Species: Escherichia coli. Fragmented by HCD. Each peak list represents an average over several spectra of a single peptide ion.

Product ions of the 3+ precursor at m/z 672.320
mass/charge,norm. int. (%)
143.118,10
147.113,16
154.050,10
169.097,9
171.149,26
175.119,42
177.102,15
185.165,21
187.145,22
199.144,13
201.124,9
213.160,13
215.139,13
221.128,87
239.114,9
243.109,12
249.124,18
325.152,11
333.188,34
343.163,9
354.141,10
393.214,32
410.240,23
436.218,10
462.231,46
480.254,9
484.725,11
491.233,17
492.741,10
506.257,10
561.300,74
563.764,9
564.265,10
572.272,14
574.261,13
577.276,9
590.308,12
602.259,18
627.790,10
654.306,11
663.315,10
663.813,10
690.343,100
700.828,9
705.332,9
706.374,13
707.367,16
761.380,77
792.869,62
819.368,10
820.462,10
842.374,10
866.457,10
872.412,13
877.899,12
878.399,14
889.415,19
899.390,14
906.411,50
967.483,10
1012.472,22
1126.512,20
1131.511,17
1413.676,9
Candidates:
#1 TFDTHPE[Methyl]GLNQAEVESAR (prob. 0.98)
Mods: methylation on E7 | Theoretical neutral mass: 2013.9392 Da | Matched intensity: 53% | Bonds covered: 12 of 17 | Protein match: Magnesium-transporting ATPase, P-type 1 (mgtA, P0ABB8) | Protein positions: 56-73 | Protein's organism: Escherichia coli
Peak identities:
y1+ 175.12
a2+ 221.13
internal TH 239.11
internal NQ 243.11
b2+ 249.12
y3+ 333.19
internal DTH 354.14
y8-H2O++ 436.22
y4+ 462.23
y5+ 561.30
b10++ 563.76
b10++ 13C 564.27
a5+ 574.26
b5+ 602.26
b11++ 627.79
b12-H2O++ 654.31
b12++ 663.32
b12++ 13C 663.81
y6+ 690.34
y7+ 761.38
b7+ 842.37
y8-NH3+ 872.41
b8+ 899.39
b9+ 1012.47
b10+ 1126.51